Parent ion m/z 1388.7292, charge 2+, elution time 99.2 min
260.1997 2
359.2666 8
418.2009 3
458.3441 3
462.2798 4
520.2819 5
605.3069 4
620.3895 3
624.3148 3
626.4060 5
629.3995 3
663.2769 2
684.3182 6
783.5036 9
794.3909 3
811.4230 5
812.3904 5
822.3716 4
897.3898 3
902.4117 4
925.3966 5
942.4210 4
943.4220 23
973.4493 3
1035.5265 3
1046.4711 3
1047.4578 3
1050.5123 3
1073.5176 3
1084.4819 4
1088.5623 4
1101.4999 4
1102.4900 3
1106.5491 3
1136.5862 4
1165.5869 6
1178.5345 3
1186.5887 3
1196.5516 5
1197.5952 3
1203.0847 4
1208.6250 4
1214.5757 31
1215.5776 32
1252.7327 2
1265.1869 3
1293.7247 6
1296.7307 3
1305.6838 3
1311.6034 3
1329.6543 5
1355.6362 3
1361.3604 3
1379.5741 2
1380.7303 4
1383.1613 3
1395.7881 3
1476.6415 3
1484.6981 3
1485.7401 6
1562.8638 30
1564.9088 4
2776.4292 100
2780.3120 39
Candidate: TFITSDFMTGIPATPGNEIPVEVVLK
Est. probability: 90%
Modified residues: none
Chemical formula: C127H202N28O39S
Precursor error: +1.2 ppm
Matched intensity: 35%
Bond coverage: 9 of 25
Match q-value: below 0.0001
Organism: Homo sapiens
Precursor neutral mass: 2775.444 Da
Order not fixed by the main ion series: T1-F7, T9-G10, A13-T14, P15-I19, P20-V23, L25-K26
Annotation:
m/z 260.1997: y2
m/z 359.2666: y3
m/z 783.5036: y7
m/z 1293.7247: y12
m/z 1562.8638: y15
m/z 812.3904: b7
m/z 943.4220: b8
m/z 1101.4999: b10
m/z 1214.5757: b11
m/z 1311.6034: b12
m/z 925.3966: b8-H2O
m/z 1196.5516: b11-H2O
m/z 1186.5887: a11
m/z 1215.5776: b11 M+1

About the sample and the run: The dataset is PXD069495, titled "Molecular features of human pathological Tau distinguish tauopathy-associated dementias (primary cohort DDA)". The sample material stems from Homo sapiens. Digestion enzyme: trypsin. Measurements were performed with timsTOF Pro as the instrument.